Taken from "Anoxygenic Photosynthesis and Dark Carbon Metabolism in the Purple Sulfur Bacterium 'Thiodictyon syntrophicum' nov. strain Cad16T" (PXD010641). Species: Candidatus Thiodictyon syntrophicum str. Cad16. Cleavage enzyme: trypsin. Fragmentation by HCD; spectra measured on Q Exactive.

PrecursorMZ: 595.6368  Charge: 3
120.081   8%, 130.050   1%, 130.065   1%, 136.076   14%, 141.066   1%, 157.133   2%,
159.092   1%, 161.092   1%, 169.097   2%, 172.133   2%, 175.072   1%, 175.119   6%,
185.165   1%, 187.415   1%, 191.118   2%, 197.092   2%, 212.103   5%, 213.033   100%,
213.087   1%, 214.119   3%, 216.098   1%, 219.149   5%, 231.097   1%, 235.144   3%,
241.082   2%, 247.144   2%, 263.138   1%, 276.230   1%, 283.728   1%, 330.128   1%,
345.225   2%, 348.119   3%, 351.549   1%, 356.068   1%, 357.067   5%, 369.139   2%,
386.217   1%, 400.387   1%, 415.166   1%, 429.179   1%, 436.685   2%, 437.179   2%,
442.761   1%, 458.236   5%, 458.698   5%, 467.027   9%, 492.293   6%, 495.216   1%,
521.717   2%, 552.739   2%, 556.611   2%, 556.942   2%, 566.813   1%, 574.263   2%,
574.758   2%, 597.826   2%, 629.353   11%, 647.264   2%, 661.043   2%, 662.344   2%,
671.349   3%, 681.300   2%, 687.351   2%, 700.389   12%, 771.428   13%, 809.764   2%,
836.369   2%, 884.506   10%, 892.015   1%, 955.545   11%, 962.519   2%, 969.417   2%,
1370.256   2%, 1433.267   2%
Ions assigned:
175.12 → y1
345.23 → y3
492.29 → y4
629.35 → y5
700.39 → y6
771.43 → y7
386.22 → y7 2+
884.51 → y8
442.76 → y8 2+
955.55 → y9
671.35 → y12 2+
214.12 → b2
597.83 → y11-H2O 2+
662.34 → y12-H2O 2+
197.09 → b2-NH3
120.08 → Imm-F
Putative IDs:
#1 VNTEEEQALAAHFGIR: very strong, 99%
Error: +1.8 ppm
Intensity explained: 29%
Bond coverage: 10 of 15
From protein: Thioredoxin (THSYN_08495, A0A2K8U5X0)
Residues: 63-78
Order not fixed by the main ion series: V1-N2, T3-E4, E5-Q7, G14-I15